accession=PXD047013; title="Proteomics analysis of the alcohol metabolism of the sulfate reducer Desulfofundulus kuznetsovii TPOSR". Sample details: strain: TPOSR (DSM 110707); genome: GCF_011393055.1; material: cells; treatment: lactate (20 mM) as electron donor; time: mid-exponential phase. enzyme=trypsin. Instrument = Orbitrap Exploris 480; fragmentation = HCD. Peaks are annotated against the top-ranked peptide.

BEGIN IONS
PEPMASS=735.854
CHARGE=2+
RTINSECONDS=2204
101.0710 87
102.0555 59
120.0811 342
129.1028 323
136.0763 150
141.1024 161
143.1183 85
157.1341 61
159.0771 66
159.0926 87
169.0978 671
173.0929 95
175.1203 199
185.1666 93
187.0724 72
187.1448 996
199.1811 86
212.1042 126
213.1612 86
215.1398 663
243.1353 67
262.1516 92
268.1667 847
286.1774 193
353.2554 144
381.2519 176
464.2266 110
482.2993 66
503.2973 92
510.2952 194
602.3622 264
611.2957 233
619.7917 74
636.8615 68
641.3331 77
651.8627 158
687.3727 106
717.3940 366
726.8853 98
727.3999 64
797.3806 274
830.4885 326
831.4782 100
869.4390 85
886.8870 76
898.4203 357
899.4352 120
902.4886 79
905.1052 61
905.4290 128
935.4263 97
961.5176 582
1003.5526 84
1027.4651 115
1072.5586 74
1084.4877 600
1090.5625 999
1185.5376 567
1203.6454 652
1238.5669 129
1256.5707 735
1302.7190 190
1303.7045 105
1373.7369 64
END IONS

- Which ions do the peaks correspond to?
  - imm. E, 102.06
- imm. F, 120.08
- internal TG, 159.08
- imm. W, 159.09
- internal AT, 173.09
- y1, 175.12
- internal GE, 187.07
- a2, 187.14
- b2, 215.14
- y2, 262.15
- b3-H2O, 268.17
- b3, 286.18
- y3, 464.23
- y4, 611.30
- y5, 797.38
- y6, 898.42
- y7, 1027.47
- y8, 1084.49
- y9, 1185.54
- y10-H2O, 1238.57
- y10, 1256.57

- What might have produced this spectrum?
  TLATGETWFW[Oxidation]SR
Match confidence: highly likely, 90%
Alternatives: -